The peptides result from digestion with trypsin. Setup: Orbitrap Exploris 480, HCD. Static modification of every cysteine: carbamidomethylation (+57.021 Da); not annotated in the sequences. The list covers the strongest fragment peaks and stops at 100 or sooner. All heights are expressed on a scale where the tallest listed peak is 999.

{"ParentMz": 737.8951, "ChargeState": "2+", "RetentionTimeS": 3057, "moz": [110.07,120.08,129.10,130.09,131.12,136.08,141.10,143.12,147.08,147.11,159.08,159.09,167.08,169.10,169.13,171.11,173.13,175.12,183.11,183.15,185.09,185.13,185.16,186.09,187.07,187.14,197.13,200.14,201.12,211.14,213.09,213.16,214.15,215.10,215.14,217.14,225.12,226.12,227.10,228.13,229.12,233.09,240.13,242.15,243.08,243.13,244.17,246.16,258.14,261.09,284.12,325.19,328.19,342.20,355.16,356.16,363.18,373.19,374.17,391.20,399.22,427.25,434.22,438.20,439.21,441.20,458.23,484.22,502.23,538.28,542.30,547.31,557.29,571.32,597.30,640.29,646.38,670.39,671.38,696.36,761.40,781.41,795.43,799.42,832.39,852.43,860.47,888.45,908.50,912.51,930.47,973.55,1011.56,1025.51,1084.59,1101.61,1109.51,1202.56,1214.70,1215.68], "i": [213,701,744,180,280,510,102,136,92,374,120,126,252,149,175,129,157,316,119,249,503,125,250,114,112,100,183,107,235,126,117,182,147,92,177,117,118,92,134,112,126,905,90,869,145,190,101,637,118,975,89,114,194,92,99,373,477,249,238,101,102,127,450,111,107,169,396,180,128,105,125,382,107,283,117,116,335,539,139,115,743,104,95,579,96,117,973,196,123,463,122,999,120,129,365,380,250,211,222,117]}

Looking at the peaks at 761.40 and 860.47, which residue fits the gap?
gap=99.07; residue=valine (V); residue mass=99.07

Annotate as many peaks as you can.
147.11 is y1; 363.18 is y3; 434.22 is y4; 547.31 is y5; 646.38 is y6; 761.40 is y7; 860.47 is y8; 973.55 is y9; 1101.61 is y10; 1214.70 is y11; 261.09 is b2; 374.17 is b3; 502.23 is b4; 129.10 is y1-H2O; 130.09 is y1-NH3; 258.14 is y2-H2O; 1084.59 is y10-NH3; 542.30 is y10-H2O^2; 243.08 is b2-H2O; 356.16 is b3-H2O; 484.22 is b4-H2O; 597.30 is b5-H2O; 233.09 is a2; 328.19 is int. LVD; 373.19 is int. MLQ; 399.22 is int. DVLA; 427.25 is int. LVDV

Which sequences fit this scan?
EMLQLVDVLASEK (prob. 99%)
Another precursor seems to contribute: AKEDLIEMSGQVLEVLPDAR, 3+, precursor 738.39. Ions: 175.12 is y1; 200.14 is b2; 246.16 is y2; 458.23 is y4; 557.29 is b5; 571.32 is y5; 670.39 is y6; 799.42 is y7; 912.51 is y8